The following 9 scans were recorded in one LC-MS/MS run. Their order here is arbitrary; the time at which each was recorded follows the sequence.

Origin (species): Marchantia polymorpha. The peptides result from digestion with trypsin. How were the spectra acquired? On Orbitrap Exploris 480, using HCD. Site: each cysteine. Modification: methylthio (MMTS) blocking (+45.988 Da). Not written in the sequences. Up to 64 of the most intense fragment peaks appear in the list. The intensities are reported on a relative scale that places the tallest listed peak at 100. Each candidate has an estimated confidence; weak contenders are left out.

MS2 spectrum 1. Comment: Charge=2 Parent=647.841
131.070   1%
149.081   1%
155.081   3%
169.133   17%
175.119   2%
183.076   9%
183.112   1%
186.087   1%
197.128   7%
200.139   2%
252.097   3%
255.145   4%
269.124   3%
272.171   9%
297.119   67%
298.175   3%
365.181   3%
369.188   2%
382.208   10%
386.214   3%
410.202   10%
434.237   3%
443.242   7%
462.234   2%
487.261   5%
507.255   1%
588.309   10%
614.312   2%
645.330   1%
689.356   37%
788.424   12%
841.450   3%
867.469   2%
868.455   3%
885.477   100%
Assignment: [Gln->pyro-Glu]-QANLPVTTTNPR, probability 99%
Explained peaks:
131.070   1% = none
149.081   1% = none
155.081   3% = a2
169.133   17% = internal PV-CO
175.119   2% = y1
183.076   9% = b2
183.112   1% = none
186.087   1% = internal AN
197.128   7% = internal PV
200.139   2% = none
252.097   3% = none
255.145   4% = y2-NH3
269.124   3% = a3
272.171   9% = y2
297.119   67% = b3
298.175   3% = internal PVT
365.181   3% = none
369.188   2% = y3-NH3
382.208   10% = a4
386.214   3% = y3
410.202   10% = b4
434.237   3% = y8-H2O(2+)
443.242   7% = y8(2+)
462.234   2% = none
487.261   5% = y4
507.255   1% = b5
588.309   10% = y5
614.312   2% = internal PVTTTN
645.330   1% = none
689.356   37% = y6
788.424   12% = y7
841.450   3% = none
867.469   2% = y8-H2O
868.455   3% = y8-NH3
885.477   100% = y8
tR = 65.5 min

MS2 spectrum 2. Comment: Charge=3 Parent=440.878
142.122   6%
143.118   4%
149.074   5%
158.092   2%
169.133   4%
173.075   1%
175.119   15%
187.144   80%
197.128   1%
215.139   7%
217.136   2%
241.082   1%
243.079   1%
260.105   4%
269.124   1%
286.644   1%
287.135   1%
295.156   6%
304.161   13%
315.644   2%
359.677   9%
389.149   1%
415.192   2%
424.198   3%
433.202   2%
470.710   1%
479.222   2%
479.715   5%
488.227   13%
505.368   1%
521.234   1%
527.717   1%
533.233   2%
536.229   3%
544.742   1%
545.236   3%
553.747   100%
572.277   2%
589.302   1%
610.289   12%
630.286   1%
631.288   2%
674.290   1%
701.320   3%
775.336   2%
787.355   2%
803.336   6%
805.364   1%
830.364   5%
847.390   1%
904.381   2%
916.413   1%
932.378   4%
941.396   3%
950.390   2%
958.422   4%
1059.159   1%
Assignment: TIMQEEREER, probability 99%
Explained peaks:
142.122   6% = none
143.118   4% = none
149.074   5% = none
158.092   2% = y1-NH3
169.133   4% = none
173.075   1% = none
175.119   15% = y1
187.144   80% = a2
197.128   1% = b2-H2O
215.139   7% = b2
217.136   2% = none
241.082   1% = none
243.079   1% = none
260.105   4% = internal MQ
269.124   1% = none
286.644   1% = y4-NH3(2+)
287.135   1% = y2-NH3
295.156   6% = y4(2+)
304.161   13% = y2
315.644   2% = none
359.677   9% = y5(2+)
389.149   1% = internal MQE
415.192   2% = y3-H2O
424.198   3% = y6(2+)
433.202   2% = y3
470.710   1% = none
479.222   2% = y7-H2O(2+)
479.715   5% = y7-NH3(2+)
488.227   13% = y7(2+)
505.368   1% = none
521.234   1% = none
527.717   1% = none
533.233   2% = none
536.229   3% = none
544.742   1% = y8-H2O(2+)
545.236   3% = y8-NH3(2+)
553.747   100% = y8(2+)
572.277   2% = y4-NH3
589.302   1% = y4
610.289   12% = y9(2+)
630.286   1% = none
631.288   2% = none
674.290   1% = none
701.320   3% = y5-NH3
775.336   2% = none
787.355   2% = none
803.336   6% = none
805.364   1% = none
830.364   5% = y6-NH3
847.390   1% = y6
904.381   2% = none
916.413   1% = none
932.378   4% = none
941.396   3% = none
950.390   2% = none
958.422   4% = y7-NH3
1059.159   1% = none
tR = 27.8 min

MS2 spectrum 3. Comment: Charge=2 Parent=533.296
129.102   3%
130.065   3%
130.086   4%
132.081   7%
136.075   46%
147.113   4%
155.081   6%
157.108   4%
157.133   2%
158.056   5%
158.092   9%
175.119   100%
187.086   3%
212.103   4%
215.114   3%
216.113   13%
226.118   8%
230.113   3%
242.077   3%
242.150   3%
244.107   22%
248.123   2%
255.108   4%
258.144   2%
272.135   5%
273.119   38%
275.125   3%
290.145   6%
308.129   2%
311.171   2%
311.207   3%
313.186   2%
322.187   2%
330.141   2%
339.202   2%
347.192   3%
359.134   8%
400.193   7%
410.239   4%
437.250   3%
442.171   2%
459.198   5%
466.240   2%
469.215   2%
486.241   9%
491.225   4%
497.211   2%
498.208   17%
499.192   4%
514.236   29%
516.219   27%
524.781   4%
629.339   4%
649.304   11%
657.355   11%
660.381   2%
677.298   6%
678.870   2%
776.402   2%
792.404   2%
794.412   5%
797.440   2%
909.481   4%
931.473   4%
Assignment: RPLFDYVR, probability 90%
Explained peaks:
129.102   3% = none
130.065   3% = none
130.086   4% = none
132.081   7% = none
136.075   46% = immonium Y
147.113   4% = none
155.081   6% = none
157.108   4% = y1-H2O
157.133   2% = none
158.056   5% = none
158.092   9% = y1-NH3
175.119   100% = y1
187.086   3% = none
212.103   4% = none
215.114   3% = none
216.113   13% = none
226.118   8% = none
230.113   3% = none
242.077   3% = none
242.150   3% = none
244.107   22% = none
248.123   2% = none
255.108   4% = none
258.144   2% = none
272.135   5% = none
273.119   38% = none
275.125   3% = none
290.145   6% = none
308.129   2% = none
311.171   2% = none
311.207   3% = none
313.186   2% = none
322.187   2% = none
330.141   2% = none
339.202   2% = none
347.192   3% = none
359.134   8% = none
400.193   7% = none
410.239   4% = none
437.250   3% = y3
442.171   2% = none
459.198   5% = none
466.240   2% = none
469.215   2% = none
486.241   9% = none
491.225   4% = none
497.211   2% = none
498.208   17% = none
499.192   4% = none
514.236   29% = none
516.219   27% = none
524.781   4% = p-NH3(2+)
629.339   4% = b5
649.304   11% = none
657.355   11% = none
660.381   2% = none
677.298   6% = none
678.870   2% = none
776.402   2% = none
792.404   2% = b6
794.412   5% = y6-H2O
797.440   2% = none
909.481   4% = y7
931.473   4% = none
Further peaks fit a co-eluting peptide: RDQNYPGAIAIHHPNVAEK [z=4] - y1 = 147.113 | b2 = 272.135 | y3 = 347.192 | b3 = 400.193 | b4 = 514.236 | y6 = 657.355 | b5 = 677.298 | y8 = 931.473
tR = 61.7 min

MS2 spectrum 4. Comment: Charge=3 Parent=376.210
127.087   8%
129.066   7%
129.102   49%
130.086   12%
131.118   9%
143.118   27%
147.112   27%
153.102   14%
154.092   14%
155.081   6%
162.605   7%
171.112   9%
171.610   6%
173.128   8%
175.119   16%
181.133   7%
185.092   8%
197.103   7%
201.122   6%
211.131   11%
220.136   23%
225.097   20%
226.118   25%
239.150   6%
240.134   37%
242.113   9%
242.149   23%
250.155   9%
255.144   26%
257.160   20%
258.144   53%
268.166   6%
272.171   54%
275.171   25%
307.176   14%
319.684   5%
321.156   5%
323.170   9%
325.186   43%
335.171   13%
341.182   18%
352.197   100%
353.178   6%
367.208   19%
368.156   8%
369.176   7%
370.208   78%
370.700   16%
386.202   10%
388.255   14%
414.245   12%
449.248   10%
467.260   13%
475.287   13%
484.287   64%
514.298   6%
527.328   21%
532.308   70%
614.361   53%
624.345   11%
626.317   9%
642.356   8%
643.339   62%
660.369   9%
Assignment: KGPSPQGSLQK, probability 99%
Explained peaks:
127.087   8% = none
129.066   7% = none
129.102   49% = y1-H2O
130.086   12% = y1-NH3
131.118   9% = none
143.118   27% = none
147.112   27% = y1
153.102   14% = none
154.092   14% = none
155.081   6% = none
162.605   7% = none
171.112   9% = none
171.610   6% = none
173.128   8% = none
175.119   16% = none
181.133   7% = none
185.092   8% = none
197.103   7% = none
201.122   6% = none
211.131   11% = none
220.136   23% = none
225.097   20% = none
226.118   25% = none
239.150   6% = none
240.134   37% = none
242.113   9% = internal GPS
242.149   23% = none
250.155   9% = none
255.144   26% = none
257.160   20% = y2-H2O
258.144   53% = y2-NH3
268.166   6% = none
272.171   54% = none
275.171   25% = y2
307.176   14% = none
319.684   5% = none
321.156   5% = none
323.170   9% = none
325.186   43% = none
335.171   13% = none
341.182   18% = none
352.197   100% = b4-H2O
353.178   6% = b4-NH3
367.208   19% = none
368.156   8% = none
369.176   7% = none
370.208   78% = b4
370.700   16% = y7-NH3(2+)
386.202   10% = internal QGSL
388.255   14% = y3
414.245   12% = none
449.248   10% = b5-H2O
467.260   13% = b5
475.287   13% = y4
484.287   64% = none
514.298   6% = y5-H2O
527.328   21% = none
532.308   70% = y5
614.361   53% = none
624.345   11% = none
626.317   9% = none
642.356   8% = y6-H2O
643.339   62% = y6-NH3
660.369   9% = y6
tR = 17.3 min

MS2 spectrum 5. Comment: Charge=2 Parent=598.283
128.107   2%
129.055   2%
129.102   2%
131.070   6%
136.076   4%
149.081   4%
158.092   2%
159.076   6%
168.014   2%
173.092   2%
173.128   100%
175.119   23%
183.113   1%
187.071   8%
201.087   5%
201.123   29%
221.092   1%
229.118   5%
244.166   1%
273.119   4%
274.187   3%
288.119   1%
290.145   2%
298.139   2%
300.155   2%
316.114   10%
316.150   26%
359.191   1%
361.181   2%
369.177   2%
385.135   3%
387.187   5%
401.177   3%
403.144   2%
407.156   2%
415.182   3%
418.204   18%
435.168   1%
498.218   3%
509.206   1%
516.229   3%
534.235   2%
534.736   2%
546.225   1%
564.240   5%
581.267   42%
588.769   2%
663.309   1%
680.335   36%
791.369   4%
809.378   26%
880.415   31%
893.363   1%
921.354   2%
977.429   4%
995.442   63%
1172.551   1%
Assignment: SLDAEVYGADR, probability 99%
Explained peaks:
128.107   2% = none
129.055   2% = none
129.102   2% = none
131.070   6% = none
136.076   4% = immonium Y
149.081   4% = none
158.092   2% = y1-NH3
159.076   6% = internal DA-CO
168.014   2% = none
173.092   2% = internal AE-CO
173.128   100% = a2
175.119   23% = y1
183.113   1% = b2-H2O
187.071   8% = internal DA
201.087   5% = internal AE
201.123   29% = b2
221.092   1% = internal YG
229.118   5% = internal LD
244.166   1% = none
273.119   4% = y2-NH3
274.187   3% = none
288.119   1% = none
290.145   2% = y2
298.139   2% = b3-H2O
300.155   2% = internal LDA
316.114   10% = internal DAE
316.150   26% = b3
359.191   1% = a4
361.181   2% = y3
369.177   2% = b4-H2O
385.135   3% = none
387.187   5% = b4
401.177   3% = y4-NH3
403.144   2% = none
407.156   2% = internal YGAD
415.182   3% = internal DAEV
418.204   18% = y4
435.168   1% = none
498.218   3% = none
509.206   1% = none
516.229   3% = b5
534.235   2% = none
534.736   2% = none
546.225   1% = none
564.240   5% = y5-NH3
581.267   42% = y5
588.769   2% = none
663.309   1% = y6-NH3
680.335   36% = y6
791.369   4% = y7-H2O
809.378   26% = y7
880.415   31% = y8
893.363   1% = none
921.354   2% = none
977.429   4% = y9-H2O
995.442   63% = y9
1172.551   1% = none
tR = 57.0 min

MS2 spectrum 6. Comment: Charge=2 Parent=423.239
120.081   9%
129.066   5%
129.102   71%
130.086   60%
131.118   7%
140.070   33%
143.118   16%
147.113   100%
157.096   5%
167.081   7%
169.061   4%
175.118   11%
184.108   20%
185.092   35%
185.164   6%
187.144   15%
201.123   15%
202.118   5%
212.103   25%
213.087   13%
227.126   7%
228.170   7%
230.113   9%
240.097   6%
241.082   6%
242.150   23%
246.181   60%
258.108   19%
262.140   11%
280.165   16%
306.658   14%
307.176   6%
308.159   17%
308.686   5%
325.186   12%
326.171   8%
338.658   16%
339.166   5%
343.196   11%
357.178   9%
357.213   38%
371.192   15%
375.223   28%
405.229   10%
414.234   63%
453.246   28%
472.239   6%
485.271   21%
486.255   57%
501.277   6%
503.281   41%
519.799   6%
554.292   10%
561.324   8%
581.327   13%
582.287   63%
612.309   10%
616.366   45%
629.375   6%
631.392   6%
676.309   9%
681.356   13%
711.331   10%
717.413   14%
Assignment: QTLQEVK, probability 99%
Explained peaks:
120.081   9% = none
129.066   5% = none
129.102   71% = y1-H2O
130.086   60% = y1-NH3
131.118   7% = none
140.070   33% = none
143.118   16% = none
147.113   100% = y1
157.096   5% = none
167.081   7% = none
169.061   4% = none
175.118   11% = none
184.108   20% = none
185.092   35% = none
185.164   6% = none
187.144   15% = none
201.123   15% = none
202.118   5% = a2
212.103   25% = b2-H2O
213.087   13% = b2-NH3
227.126   7% = none
228.170   7% = y2-H2O
230.113   9% = b2
240.097   6% = internal QE-H2O
241.082   6% = none
242.150   23% = internal LQ
246.181   60% = y2
258.108   19% = internal QE
262.140   11% = none
280.165   16% = none
306.658   14% = none
307.176   6% = none
308.159   17% = none
308.686   5% = y5(2+)
325.186   12% = b3-H2O
326.171   8% = b3-NH3
338.658   16% = none
339.166   5% = internal QEV-H2O
343.196   11% = b3
357.178   9% = internal QEV
357.213   38% = y3-H2O
371.192   15% = internal LQE
375.223   28% = y3
405.229   10% = none
414.234   63% = p-H2O(2+)
453.246   28% = b4-H2O
472.239   6% = internal TLQE
485.271   21% = y4-H2O
486.255   57% = y4-NH3
501.277   6% = none
503.281   41% = y4
519.799   6% = none
554.292   10% = none
561.324   8% = none
581.327   13% = none
582.287   63% = b5-H2O
612.309   10% = none
616.366   45% = y5
629.375   6% = none
631.392   6% = none
676.309   9% = none
681.356   13% = b6-H2O
711.331   10% = none
717.413   14% = y6
tR = 24.7 min

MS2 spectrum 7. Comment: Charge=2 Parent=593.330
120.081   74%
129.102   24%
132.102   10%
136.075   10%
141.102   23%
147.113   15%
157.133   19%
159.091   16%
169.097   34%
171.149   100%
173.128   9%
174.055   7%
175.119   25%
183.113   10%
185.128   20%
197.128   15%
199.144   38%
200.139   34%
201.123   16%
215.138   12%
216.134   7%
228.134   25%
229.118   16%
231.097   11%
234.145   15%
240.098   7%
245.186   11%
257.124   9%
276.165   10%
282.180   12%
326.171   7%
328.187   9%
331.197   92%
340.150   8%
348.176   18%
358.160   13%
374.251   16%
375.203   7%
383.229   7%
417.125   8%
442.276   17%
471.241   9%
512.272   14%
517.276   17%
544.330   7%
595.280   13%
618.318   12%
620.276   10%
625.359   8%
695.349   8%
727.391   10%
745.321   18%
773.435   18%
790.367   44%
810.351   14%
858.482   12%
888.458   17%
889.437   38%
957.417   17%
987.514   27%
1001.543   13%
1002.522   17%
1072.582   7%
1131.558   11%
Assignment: VVELDLWPSK, probability 99%
Explained peaks:
120.081   74% = none
129.102   24% = y1-H2O
132.102   10% = none
136.075   10% = none
141.102   23% = none
147.113   15% = y1
157.133   19% = none
159.091   16% = immonium W
169.097   34% = none
171.149   100% = a2
173.128   9% = none
174.055   7% = none
175.119   25% = none
183.113   10% = none
185.128   20% = none
197.128   15% = none
199.144   38% = b2
200.139   34% = none
201.123   16% = none
215.138   12% = none
216.134   7% = y2-H2O
228.134   25% = none
229.118   16% = none
231.097   11% = none
234.145   15% = y2
240.098   7% = none
245.186   11% = none
257.124   9% = none
276.165   10% = none
282.180   12% = none
326.171   7% = none
328.187   9% = b3
331.197   92% = y3
340.150   8% = internal ELD-H2O
348.176   18% = none
358.160   13% = internal ELD
374.251   16% = none
375.203   7% = none
383.229   7% = none
417.125   8% = none
442.276   17% = none
471.241   9% = internal ELDL
512.272   14% = none
517.276   17% = y4
544.330   7% = none
595.280   13% = none
618.318   12% = none
620.276   10% = none
625.359   8% = none
695.349   8% = none
727.391   10% = none
745.321   18% = none
773.435   18% = none
790.367   44% = none
810.351   14% = none
858.482   12% = none
888.458   17% = none
889.437   38% = none
957.417   17% = none
987.514   27% = y8
1001.543   13% = none
1002.522   17% = none
1072.582   7% = none
1131.558   11% = none
tR = 95.9 min

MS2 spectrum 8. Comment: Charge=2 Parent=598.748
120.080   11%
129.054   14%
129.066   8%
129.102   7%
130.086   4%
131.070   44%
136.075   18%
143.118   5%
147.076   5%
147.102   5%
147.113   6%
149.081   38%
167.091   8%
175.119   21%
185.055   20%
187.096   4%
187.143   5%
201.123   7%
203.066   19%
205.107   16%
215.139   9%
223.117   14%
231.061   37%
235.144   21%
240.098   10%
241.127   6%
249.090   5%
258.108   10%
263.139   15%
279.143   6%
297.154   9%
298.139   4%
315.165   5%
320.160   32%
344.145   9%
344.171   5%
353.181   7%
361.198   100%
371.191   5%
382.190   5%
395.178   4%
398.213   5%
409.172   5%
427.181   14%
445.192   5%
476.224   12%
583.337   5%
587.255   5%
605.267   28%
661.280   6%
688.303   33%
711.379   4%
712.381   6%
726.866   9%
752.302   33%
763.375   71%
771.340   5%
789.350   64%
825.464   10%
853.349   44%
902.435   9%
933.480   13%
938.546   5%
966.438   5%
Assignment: DDLTM[Oxidation]EDWR, probability 99%
Explained peaks:
120.080   11% = none
129.054   14% = none
129.066   8% = none
129.102   7% = none
130.086   4% = none
131.070   44% = none
136.075   18% = none
143.118   5% = none
147.076   5% = none
147.102   5% = none
147.113   6% = none
149.081   38% = none
167.091   8% = none
175.119   21% = y1
185.055   20% = none
187.096   4% = none
187.143   5% = none
201.123   7% = none
203.066   19% = a2
205.107   16% = none
215.139   9% = none
223.117   14% = none
231.061   37% = b2
235.144   21% = none
240.098   10% = none
241.127   6% = none
249.090   5% = none
258.108   10% = none
263.139   15% = none
279.143   6% = none
297.154   9% = none
298.139   4% = none
315.165   5% = none
320.160   32% = none
344.145   9% = b3
344.171   5% = y2-NH3
353.181   7% = none
361.198   100% = y2
371.191   5% = none
382.190   5% = none
395.178   4% = y6-CH4SO(2+)
398.213   5% = none
409.172   5% = none
427.181   14% = y6(2+)
445.192   5% = b4
476.224   12% = y3
583.337   5% = none
587.255   5% = y4-H2O
605.267   28% = y4
661.280   6% = none
688.303   33% = y5-CH4SO
711.379   4% = none
712.381   6% = none
726.866   9% = none
752.302   33% = y5
763.375   71% = none
771.340   5% = none
789.350   64% = y6-CH4SO
825.464   10% = none
853.349   44% = y6
902.435   9% = y7-CH4SO
933.480   13% = none
938.546   5% = none
966.438   5% = y7
tR = 67.5 min

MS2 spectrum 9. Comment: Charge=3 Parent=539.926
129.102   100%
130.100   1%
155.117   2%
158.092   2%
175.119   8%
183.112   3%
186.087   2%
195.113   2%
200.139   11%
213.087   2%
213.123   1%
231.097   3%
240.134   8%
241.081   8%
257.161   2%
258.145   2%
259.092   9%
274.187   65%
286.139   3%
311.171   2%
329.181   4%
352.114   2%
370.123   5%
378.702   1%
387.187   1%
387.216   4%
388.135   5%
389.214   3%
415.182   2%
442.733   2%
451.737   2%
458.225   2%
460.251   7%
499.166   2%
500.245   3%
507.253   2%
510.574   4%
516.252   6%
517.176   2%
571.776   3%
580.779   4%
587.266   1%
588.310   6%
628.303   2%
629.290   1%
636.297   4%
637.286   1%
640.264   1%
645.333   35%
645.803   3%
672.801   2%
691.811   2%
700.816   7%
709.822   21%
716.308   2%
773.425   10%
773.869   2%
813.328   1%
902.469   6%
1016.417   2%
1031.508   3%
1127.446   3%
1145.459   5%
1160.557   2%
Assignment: AKEEEEEKGQADVR, probability 99%
Explained peaks:
129.102   100% = none
130.100   1% = none
155.117   2% = none
158.092   2% = y1-NH3
175.119   8% = y1
183.112   3% = b2-NH3
186.087   2% = internal GQ
195.113   2% = y3(2+)
200.139   11% = b2
213.087   2% = none
213.123   1% = none
231.097   3% = internal EE-CO
240.134   8% = internal KE-H2O
241.081   8% = internal EE-H2O
257.161   2% = y2-NH3
258.145   2% = internal KE
259.092   9% = internal EE
274.187   65% = y2
286.139   3% = internal ADV
311.171   2% = b3-H2O
329.181   4% = b3
352.114   2% = none
370.123   5% = internal EEE-H2O
378.702   1% = y7-NH3(2+)
387.187   1% = internal KEE
387.216   4% = y7(2+)
388.135   5% = internal EEE
389.214   3% = y3
415.182   2% = none
442.733   2% = y8-H2O(2+)
451.737   2% = y8(2+)
458.225   2% = b4
460.251   7% = y4
499.166   2% = none
500.245   3% = none
507.253   2% = y9-H2O(2+)
510.574   4% = none
516.252   6% = y13(3+)
517.176   2% = internal EEEE
571.776   3% = y10-H2O(2+)
580.779   4% = y10(2+)
587.266   1% = b5
588.310   6% = y5
628.303   2% = y6-NH3
629.290   1% = none
636.297   4% = y11-H2O(2+)
637.286   1% = none
640.264   1% = none
645.333   35% = y6
645.803   3% = none
672.801   2% = b12(2+)
691.811   2% = none
700.816   7% = y12-H2O(2+)
709.822   21% = y12(2+)
716.308   2% = b6
773.425   10% = y7
773.869   2% = y13(2+)
813.328   1% = none
902.469   6% = y8
1016.417   2% = none
1031.508   3% = y9
1127.446   3% = none
1145.459   5% = none
1160.557   2% = y10
tR = 14.3 min